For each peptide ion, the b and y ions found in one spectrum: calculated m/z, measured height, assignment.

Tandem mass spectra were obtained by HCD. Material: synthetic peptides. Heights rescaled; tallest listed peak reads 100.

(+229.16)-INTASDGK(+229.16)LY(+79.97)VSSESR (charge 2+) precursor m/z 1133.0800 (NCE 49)
175.119  65 (y1+)
262.151  100 (y2+)
343.254  95 (b1+)
391.194  11 (y3+)
457.297  82 (b2+)
478.226  15 (y4+)
558.345  36 (b3+)
565.258  18 (y5+)
623.364  6 (b8++)
629.382  17 (b4+)
664.326  10 (y6+)
716.414  7 (b5+)
831.441  30 (b6+)
888.462  8 (b7+)

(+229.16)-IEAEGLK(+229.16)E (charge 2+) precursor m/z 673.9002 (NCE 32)
343.254  69 (b1+)
472.297  76 (b2+)
505.318  41 (y2+)
543.334  32 (b3+)
600.374  61 (b7++)
618.402  14 (y3+)
672.377  82 (b4+)
675.424  88 (y4+)
729.398  37 (b5+)
804.466  40 (y5+)
842.482  43 (b6+)
875.504  79 (y6+)
1004.546  100 (y7+)

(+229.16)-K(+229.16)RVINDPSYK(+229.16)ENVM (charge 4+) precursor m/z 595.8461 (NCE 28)
150.058  21 (y1+)
249.127  11 (y2+)
363.170  2 (y3+)
395.589  95 (b6+++)
427.940  7 (b7+++)
456.950  21 (b8+++)
511.305  7 (b9+++)
592.879  61 (b6++)
630.391  46 (b10+++)
673.405  46 (b11+++)
684.922  16 (b8++)
711.419  100 (b12+++)
744.442  36 (b13+++)
849.470  5 (y5+)
1012.534  3 (y6+)
1196.618  3 (y8+)

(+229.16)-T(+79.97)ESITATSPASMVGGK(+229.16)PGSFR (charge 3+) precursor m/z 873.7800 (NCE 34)
175.119  53 (y1+)
322.187  10 (y2+)
409.219  9 (y3+)
411.184  45 (b1+)
460.779  10 (y6++)
517.801  34 (y8++)
540.227  20 (b2+)
563.294  100 (y5+)
567.335  34 (y9++)
627.259  16 (b3+)
632.855  19 (y10++)
676.371  35 (y11++)
740.343  19 (b4+)
760.416  99 (y13++)
803.932  47 (y14++)
854.456  32 (y15++)
889.975  38 (y16++)
940.499  66 (y17++)
977.573  18 (y7+)
997.041  15 (y18++)
1029.023  14 (b16++)
1034.594  92 (y8+)
1040.557  29 (y19++)
1105.078  16 (y20++)
1133.663  44 (y9+)
1264.703  18 (y10+)
1351.735  29 (y11+)
1519.825  59 (y13+)

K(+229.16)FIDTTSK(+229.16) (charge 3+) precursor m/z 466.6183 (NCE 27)
282.681  13 (y3++)
376.276  58 (y1+)
417.750  10 (b5++)
463.308  100 (y2+)
505.334  93 (b2+)
564.355  42 (y3+)
618.418  30 (b3+)
665.403  16 (y4+)
733.445  29 (b4+)
780.430  20 (y5+)

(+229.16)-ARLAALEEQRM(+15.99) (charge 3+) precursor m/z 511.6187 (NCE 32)
166.053  9 (y1+)
229.158  14 (b2++)
285.700  3 (b3++)
321.218  4 (b4++)
322.154  2 (y2+)
356.737  9 (b5++)
411.195  2 (y6++)
413.279  14 (b6++)
450.213  17 (y3+)
477.800  46 (b7++)
542.322  100 (b8++)
579.255  13 (y4+)
606.351  44 (b9++)
684.401  5 (b10++)
708.298  17 (y5+)
712.467  5 (b5+)
821.382  9 (y6+)
825.551  2 (b6+)
892.419  5 (y7+)
954.593  5 (b7+)
963.456  3 (y8+)
1083.636  7 (b8+)

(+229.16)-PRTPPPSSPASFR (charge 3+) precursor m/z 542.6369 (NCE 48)
175.119  100 (y1+)
242.166  68 (b2++)
289.158  6 (y5++)
292.690  14 (b3++)
322.187  13 (y2+)
327.223  16 (b1+)
341.216  19 (b4++)
389.742  82 (b5++)
409.219  17 (y3+)
424.717  4 (y8++)
438.269  9 (b6++)
473.243  7 (y9++)
480.257  26 (y4+)
481.785  14 (b7++)
483.324  14 (b2+)
525.301  16 (b8++)
577.309  44 (y5+)
584.372  4 (b3+)
609.346  4 (b10++)
664.341  15 (y6+)
751.373  22 (y7+)
848.426  37 (y8+)
945.479  11 (y9+)
1042.532  10 (y10+)
1049.594  3 (b8+)

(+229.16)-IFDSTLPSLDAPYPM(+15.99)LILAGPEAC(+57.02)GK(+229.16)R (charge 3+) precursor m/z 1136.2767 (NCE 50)
175.119  13 (y1+)
343.254  55 (b1+)
410.737  1 (y5++)
490.323  22 (b2+)
523.784  1 (y7++)
532.377  2 (y2+)
552.295  2 (y8++)
589.398  4 (y3+)
605.350  100 (b3+)
692.382  48 (b4+)
793.429  57 (b5+)
820.466  9 (y5+)
906.513  24 (b6+)
1046.561  4 (y7+)
1090.598  2 (b8+)
1103.583  7 (y8+)
1174.620  8 (y9+)
1287.704  5 (y10+)
1318.709  2 (b10+)
1400.788  2 (y11+)

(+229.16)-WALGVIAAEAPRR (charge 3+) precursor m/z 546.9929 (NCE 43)
175.119  40 (y1+)
214.640  5 (y3++)
250.159  25 (y4++)
314.680  3 (y5++)
350.198  5 (y6++)
385.717  10 (y7++)
416.250  19 (b1+)
428.273  9 (y3+)
442.259  7 (y8++)
487.287  35 (b2+)
491.793  2 (y9++)
499.310  13 (y4+)
520.304  3 (y10++)
576.846  3 (y11++)
600.371  18 (b3+)
612.365  7 (y12++)
628.353  6 (y5+)
657.392  100 (b4+)
699.390  10 (y6+)
732.930  2 (b12++)
756.461  50 (b5+)
770.427  15 (y7+)
869.545  7 (b6+)
883.511  8 (y8+)
940.582  3 (b7+)
1011.619  1 (b8+)
1039.601  3 (y10+)
1223.722  1 (y12+)